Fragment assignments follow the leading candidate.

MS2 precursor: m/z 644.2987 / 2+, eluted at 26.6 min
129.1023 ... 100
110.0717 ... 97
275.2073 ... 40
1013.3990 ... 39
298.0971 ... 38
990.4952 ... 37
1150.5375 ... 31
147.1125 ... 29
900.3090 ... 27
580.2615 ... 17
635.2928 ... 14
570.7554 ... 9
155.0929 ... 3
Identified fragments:
  147.1125 y1
  275.2073 y2
  990.4952 y9
  1150.5375 y10
  298.0971 b2
  900.3090 b8
  1013.3990 b9
  129.1023 y1-H2O
  635.2928 p-H2O 2+
  110.0717 imm(H)
Match: HC[Carbamidomethyl]DC[Carbamidomethyl]GAQAIKK
Assignment confidence: 99%
Modifications: carbamidomethylation on C2 and carbamidomethylation on C4; Chemical formula: C51H86N18O17S2; Theoretical neutral mass: 1286.5860 Da; Mass error: -2.4 ppm; Bonds covered: 5 of 10; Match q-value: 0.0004; Protein: Secreted protein (PP_5525, A0A140FW79); Location: 55-65; Taxon: Pseudomonas putida

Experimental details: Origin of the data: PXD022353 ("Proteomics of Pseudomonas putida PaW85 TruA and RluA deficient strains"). Taxon: Pseudomonas putida KT2440. Sample details: strain: PaW85 (KT2440 isogenic); material: whole cells; genotype: truA deletion; medium: M9 glucose + casamino acids; time: mid-log phase. The digesting enzyme was trypsin. Mass spectrometer used: LTQ Orbitrap XL.